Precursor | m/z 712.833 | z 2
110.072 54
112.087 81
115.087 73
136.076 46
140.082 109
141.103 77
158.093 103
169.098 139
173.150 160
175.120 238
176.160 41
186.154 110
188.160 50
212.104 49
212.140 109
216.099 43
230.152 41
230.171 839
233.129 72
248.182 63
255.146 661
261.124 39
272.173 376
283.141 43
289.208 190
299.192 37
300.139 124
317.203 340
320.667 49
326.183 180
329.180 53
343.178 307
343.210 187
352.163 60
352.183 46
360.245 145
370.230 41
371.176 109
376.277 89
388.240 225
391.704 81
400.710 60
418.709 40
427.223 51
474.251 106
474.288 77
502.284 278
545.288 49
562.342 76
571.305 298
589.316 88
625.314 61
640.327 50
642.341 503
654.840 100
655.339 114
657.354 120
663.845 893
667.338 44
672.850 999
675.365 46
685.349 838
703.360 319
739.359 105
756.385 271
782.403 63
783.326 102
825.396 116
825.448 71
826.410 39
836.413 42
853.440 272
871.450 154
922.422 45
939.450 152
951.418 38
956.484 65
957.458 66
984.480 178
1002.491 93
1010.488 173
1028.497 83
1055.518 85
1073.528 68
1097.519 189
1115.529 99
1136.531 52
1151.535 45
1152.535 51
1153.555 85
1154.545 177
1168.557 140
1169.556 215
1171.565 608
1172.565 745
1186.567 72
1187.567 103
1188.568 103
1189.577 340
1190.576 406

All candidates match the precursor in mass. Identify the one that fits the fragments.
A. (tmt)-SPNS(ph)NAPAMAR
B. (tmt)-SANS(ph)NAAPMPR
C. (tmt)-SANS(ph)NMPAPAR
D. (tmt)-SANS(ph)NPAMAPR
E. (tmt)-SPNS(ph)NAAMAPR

Candidate D. Count of matched b and y ions: 3 for A, 9 for B, 8 for C, 12 for D and 7 for E.

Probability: 0.99
Marked peaks: 175.120 [y1 +R], 272.173 [y2 +P], 343.210 [y3 +A], 474.251 [y4 +M], 545.288 [y5 +A], 642.341 [y6 +P], 756.385 [y7 +N], 317.203 [b1 +(tmt)-S], 388.240 [b2 +A], 502.284 [b3 +N], 783.326 [b5 +S(ph)N], 951.418 [b7 +PA], 158.093 [y1-NH3], 255.146 [y2-NH3], 326.183 [y3-NH3], 625.314 [y6-NH3], 739.359 [y7-NH3], 939.450 [y9-H3PO4], 1010.488 [y10-H3PO4], 370.230 [b2-H2O], 571.305 [b4-H3PO4], 685.349 [b5-H3PO4], 782.403 [b6-H3PO4], 853.440 [b7-H3PO4], 984.480 [b8-H3PO4], 1055.518 [b9-H3PO4], 289.208 [a1], 360.245 [a2], 474.288 [a3], 663.845 [precursor-H3PO4 2+], 141.103 [int. PA-CO], 169.098 [int. PA], 212.104 [int. NP], 283.141 [int. NPA], 300.139 [int. PAM], 371.176 [int. PAMA], 112.087 [Imm-R-NH3], 230.171 [whole tag]